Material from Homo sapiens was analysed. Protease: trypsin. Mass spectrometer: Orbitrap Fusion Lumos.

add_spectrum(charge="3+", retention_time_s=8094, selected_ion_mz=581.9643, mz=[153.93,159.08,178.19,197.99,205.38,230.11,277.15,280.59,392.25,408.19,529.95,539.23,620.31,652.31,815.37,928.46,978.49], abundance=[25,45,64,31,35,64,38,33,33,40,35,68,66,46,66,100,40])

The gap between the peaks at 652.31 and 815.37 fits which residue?
The residue mass of tyrosine (Y) is 163.06, which matches the gap of 163.06.

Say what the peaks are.
b2+ (159.08); b3+ (230.11); internal-IY (277.15); y3+ (408.19); y4+ (539.23); b6+ (620.31); y5+ (652.31); y6+ (815.37); y7+ (928.46)

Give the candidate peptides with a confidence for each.
SAAIYNPVIYIMM(+15.99)NK
Estimated probability: 0.90
Runners-up: SAAIYNPVIYIM(+15.99)MNK - 0.05